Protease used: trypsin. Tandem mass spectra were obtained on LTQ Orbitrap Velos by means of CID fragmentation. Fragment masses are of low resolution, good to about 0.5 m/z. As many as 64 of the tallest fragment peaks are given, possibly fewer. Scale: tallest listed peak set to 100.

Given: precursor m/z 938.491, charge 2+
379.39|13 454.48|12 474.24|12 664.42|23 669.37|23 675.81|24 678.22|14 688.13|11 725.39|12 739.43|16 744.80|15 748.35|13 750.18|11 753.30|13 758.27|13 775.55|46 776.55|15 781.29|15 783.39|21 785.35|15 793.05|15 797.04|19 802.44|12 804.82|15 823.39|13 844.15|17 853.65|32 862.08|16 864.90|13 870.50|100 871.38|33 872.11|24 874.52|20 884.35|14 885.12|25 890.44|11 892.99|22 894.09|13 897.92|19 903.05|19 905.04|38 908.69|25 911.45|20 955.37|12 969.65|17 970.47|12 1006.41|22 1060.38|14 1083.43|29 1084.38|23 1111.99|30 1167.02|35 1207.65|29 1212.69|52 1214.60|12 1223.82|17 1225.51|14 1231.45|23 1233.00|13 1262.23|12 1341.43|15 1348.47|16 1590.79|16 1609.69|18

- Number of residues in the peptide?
  Peptide length = 15 residues.

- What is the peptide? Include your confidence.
  K(+8.01)FDEK(+8.01)ENVSNC(+57.02)IQLK(+8.01), probability 0.99

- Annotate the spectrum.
  664.42: b5
669.37: y5
739.43: y12²⁺
775.55: b6-H2O
776.55: b6-H2O 13C
783.39: y6
797.04: y13²⁺
870.50: y7
871.38: y7 13C
890.44: b7-NH3
969.65: y8
970.47: y8 13C
1006.41: b8
1207.65: b10
1212.69: y10
1590.79: b13-H2O

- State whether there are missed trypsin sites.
  None were missed.

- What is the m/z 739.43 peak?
  Peak m/z 739.43 -> y12²⁺: the last 12 residues (EKENVSNCIQLK), charge 2+.